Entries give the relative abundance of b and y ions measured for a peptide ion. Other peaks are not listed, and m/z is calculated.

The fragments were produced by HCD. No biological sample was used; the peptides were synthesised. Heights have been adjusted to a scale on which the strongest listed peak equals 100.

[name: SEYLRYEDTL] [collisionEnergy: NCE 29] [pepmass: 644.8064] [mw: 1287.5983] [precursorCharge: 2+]
m/z	INTENSITY	Annotation
132.102	32	y1+
217.082	85	b2+
233.150	33	y2+
348.177	3	y3+
380.145	20	b3+
471.222	7	b7++
528.735	5	b8++
536.769	2	y8++
579.259	5	b9++
649.330	23	b5+
796.384	28	y6+
812.394	8	b6+
909.468	38	y7+
941.436	55	b7+
1056.463	100	b8+
1072.531	83	y8+
1157.511	40	b9+
$$$$

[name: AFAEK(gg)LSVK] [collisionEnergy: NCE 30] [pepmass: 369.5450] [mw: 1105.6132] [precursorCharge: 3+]
m/z	INTENSITY	Annotation
147.113	100	y1+
219.113	83	b2+
246.181	32	y2+
290.150	9	b3+
333.213	92	y3+
344.721	4	y5++
409.243	3	y6++
419.193	2	b4+
444.761	13	y7++
446.297	84	y4+
518.295	2	y8++
688.435	57	y5+
817.478	33	y6+
888.515	17	y7+
$$$$

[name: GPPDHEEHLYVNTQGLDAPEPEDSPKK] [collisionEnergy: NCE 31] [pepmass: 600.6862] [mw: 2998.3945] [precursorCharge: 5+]
m/z	INTENSITY	Annotation
147.113	10	y1+
155.081	12	b2+
275.208	1	y2+
342.842	4	y9+++
367.161	1	b4+
372.261	9	y3+
392.509	1	b10+++
400.711	32	y7++
450.186	5	b8++
459.293	15	y4+
465.232	1	y8++
497.228	15	b13+++
506.728	16	b9++
513.759	65	y9++
549.277	20	y10++
558.922	5	b15+++
574.320	7	y5+
588.259	29	b10++
606.791	16	y11++
633.263	1	b6+
637.794	35	b11++
663.333	4	y12++
691.844	21	y13++
694.815	44	b12++
703.362	7	y6+
745.339	20	b13++
800.415	100	y7+
809.368	6	b14++
837.879	21	b15++
899.364	5	b8+
929.457	10	y8+
951.935	2	b17++
1012.448	8	b9+
1026.510	40	y9+
1097.547	2	y10+
1175.512	5	b10+
1212.574	5	y11+
1274.580	4	b11+
$$$$